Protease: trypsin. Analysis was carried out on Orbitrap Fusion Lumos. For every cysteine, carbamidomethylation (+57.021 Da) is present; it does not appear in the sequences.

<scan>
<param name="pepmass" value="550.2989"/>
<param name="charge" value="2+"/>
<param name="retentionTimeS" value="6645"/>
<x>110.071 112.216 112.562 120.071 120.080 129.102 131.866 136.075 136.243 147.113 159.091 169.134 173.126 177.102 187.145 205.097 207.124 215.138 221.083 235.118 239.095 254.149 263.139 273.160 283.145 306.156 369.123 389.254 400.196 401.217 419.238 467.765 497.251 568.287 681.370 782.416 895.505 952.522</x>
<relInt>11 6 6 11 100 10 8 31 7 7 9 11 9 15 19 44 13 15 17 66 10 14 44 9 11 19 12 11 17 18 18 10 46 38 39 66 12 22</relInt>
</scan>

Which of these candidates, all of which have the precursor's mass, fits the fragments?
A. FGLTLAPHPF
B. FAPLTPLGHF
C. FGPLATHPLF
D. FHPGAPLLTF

Answer: A (FGLTLAPHPF). In terms of matched b and y ions, the counts are 11 for A, 2 for B, 4 for C and 2 for D.

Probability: 0.99
Labelled peaks: {"y2": 263.139, "y3": 400.196, "y4": 497.251, "y5": 568.287, "y6": 681.370, "y7": 782.416, "y8": 895.505, "y9": 952.522, "b2": 205.097, "b8++": 419.238, "b9++": 467.765, "b4-H2O": 401.217, "a2": 177.102, "LT-CO internal": 187.145, "PH-CO internal": 207.124, "LT internal": 215.138, "PH internal": 235.118, "APH internal": 306.156, "immonium H": 110.071, "immonium F": 120.080}